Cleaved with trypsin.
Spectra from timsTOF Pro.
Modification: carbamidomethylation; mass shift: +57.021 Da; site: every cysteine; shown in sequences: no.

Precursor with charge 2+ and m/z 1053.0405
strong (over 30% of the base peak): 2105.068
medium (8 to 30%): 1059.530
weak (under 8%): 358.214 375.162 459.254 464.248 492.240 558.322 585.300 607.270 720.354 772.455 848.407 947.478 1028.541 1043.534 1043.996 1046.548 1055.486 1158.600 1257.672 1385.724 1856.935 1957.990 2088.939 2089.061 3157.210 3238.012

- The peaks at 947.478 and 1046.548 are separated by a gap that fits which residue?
  They sit 99.070 apart, and that matches valine (V) (residue mass 99.068).

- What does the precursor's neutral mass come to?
  Taking the proton mass 1.00728 off the m/z and then multiplying by 2 gives 2104.066 Da.

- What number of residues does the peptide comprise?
  Length: 20 residues.

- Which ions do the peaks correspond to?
  459.25 → y4
558.32 → y5
772.46 → y7
1059.53 → y10
1158.60 → y11
1257.67 → y12
1385.72 → y13
1856.94 → y18
1957.99 → y19
492.24 → b5
607.27 → b6
720.35 → b7
848.41 → b8
947.48 → b9
1046.55 → b10
375.16 → b4-H2O
1028.54 → b10-H2O
464.25 → a5
2105.07 → parent

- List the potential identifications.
  FTGSVDIQVVGDDLTVTNPK
Probability correct: 99%

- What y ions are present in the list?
  y4, y5, y7, y10, y11, y12, y13, y18 and y19.